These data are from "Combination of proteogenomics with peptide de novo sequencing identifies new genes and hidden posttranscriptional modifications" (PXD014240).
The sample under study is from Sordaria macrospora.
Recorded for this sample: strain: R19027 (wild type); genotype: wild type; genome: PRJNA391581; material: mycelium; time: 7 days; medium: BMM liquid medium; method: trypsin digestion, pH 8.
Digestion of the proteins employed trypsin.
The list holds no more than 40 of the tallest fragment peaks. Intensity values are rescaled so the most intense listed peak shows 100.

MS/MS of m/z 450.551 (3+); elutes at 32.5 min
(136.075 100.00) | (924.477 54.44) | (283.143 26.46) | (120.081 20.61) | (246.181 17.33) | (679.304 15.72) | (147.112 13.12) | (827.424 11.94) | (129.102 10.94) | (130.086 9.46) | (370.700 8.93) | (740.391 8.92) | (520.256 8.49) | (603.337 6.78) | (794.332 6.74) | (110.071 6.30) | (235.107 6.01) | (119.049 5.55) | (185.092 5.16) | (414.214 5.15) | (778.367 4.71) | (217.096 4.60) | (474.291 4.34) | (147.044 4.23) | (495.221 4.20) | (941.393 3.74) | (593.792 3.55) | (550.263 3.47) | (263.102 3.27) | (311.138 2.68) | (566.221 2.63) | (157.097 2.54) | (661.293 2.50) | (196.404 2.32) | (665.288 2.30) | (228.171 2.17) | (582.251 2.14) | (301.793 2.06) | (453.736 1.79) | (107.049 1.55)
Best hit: YFDPSHEVEVK
ID confidence: 0.99
PTMs: none
Elemental formula: C62H88N14O20
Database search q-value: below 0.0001
Peak labels: 110.071 H immonium, 120.081 F immonium, 129.102 y1-H2O, 130.086 y1-NH3, 136.075 Y immonium, 147.112 y1, 157.097 internal PS-CO, 185.092 internal PS, 228.171 y2-H2O, 235.107 internal FD-CO, 246.181 y2, 263.102 internal FD, 283.143 a2, 311.138 b2, 370.700 y6²⁺, 414.214 y7²⁺, 453.736 y8-H2O²⁺, 474.291 y4, 495.221 internal HEVE, 520.256 y9²⁺, 550.263 internal PSHEV, 593.792 y10²⁺, 603.337 y5, 679.304 internal PSHEVE, 740.391 y6, 827.424 y7, 924.477 y8